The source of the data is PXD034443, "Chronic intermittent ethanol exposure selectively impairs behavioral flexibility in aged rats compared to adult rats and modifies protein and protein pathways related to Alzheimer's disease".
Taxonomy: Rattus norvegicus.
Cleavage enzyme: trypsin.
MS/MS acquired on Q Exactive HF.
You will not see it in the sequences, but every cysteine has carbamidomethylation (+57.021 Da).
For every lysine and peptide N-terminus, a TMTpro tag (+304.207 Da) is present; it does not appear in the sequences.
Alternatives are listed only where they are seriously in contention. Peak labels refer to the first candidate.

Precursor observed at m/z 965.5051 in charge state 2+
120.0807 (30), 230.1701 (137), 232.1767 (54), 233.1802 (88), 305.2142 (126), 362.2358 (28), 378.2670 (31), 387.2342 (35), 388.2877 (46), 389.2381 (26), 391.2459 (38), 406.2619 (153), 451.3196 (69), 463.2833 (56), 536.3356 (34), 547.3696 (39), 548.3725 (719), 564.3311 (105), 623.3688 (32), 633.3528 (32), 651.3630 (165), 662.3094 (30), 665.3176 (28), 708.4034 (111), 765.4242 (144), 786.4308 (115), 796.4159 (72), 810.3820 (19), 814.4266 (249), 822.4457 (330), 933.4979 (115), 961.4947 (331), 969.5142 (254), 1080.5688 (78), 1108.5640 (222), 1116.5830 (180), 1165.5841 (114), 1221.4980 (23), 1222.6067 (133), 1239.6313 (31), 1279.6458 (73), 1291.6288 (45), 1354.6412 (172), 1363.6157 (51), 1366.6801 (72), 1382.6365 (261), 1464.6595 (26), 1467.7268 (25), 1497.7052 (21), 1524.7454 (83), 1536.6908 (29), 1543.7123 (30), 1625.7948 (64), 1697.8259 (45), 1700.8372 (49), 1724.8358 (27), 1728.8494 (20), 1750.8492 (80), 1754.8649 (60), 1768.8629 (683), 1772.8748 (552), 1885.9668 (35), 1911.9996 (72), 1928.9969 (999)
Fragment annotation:
451.32  y(1) +K
548.37  y(2) +P
708.40  y(3) +C
765.42  y(4) +G
822.45  y(5) +G
969.51  y(6) +F
1116.58  y(7) +F
1279.65  y(8) +Y
1366.68  y(9) +S
1467.73  y(10) +T
1524.75  y(11) +G
406.26  b(1) +T
463.28  b(2) +G
564.33  b(3) +T
651.36  b(4) +S
814.43  b(5) +Y
961.49  b(6) +F
1108.56  b(7) +F
1165.58  b(8) +G
1222.61  b(9) +G
1382.64  b(10) +C
633.35  b(4)-H2O
796.42  b(5)-H2O
378.27  a(1)
536.34  a(3)
623.37  a(4)
786.43  a(5)
933.50  a(6)
1080.57  a(7)
1354.64  a(10)
120.08  imm(F)
305.21  cleaved tag
Peptide: TGTSYFFGGCPK
How sure: 99%
Modifications: only the fixed ones; Calculated mass: 1928.9952 Da; Precursor mass error: +0.2 ppm; Intensity explained: 57%; Backbone bonds with an ion: 11 of 11; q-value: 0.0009; Protein: Contactin-associated protein 1 (Cntnap1, P97846); Organism: Rattus norvegicus